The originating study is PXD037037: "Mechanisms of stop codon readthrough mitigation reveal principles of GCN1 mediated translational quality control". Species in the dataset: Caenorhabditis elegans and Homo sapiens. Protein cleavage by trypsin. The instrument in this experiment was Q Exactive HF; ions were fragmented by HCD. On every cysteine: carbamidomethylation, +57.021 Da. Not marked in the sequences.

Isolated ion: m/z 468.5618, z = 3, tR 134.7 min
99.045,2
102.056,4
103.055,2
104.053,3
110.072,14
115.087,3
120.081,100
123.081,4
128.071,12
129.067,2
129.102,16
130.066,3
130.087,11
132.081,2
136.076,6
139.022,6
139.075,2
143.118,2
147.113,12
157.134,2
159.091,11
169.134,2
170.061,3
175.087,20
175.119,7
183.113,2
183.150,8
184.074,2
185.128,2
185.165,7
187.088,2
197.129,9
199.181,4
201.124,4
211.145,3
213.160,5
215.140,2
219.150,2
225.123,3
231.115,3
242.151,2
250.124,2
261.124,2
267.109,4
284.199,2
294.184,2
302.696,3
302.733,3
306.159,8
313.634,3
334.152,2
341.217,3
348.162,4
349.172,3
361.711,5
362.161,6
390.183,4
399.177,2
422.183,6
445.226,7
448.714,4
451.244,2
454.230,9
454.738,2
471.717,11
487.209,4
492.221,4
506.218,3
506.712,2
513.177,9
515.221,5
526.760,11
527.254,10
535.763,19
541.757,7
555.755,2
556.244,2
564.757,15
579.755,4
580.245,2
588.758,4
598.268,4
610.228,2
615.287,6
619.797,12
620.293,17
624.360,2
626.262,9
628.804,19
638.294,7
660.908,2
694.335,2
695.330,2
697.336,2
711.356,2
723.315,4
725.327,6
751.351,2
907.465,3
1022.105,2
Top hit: unknown
Precursor neutral mass: 1402.664 Da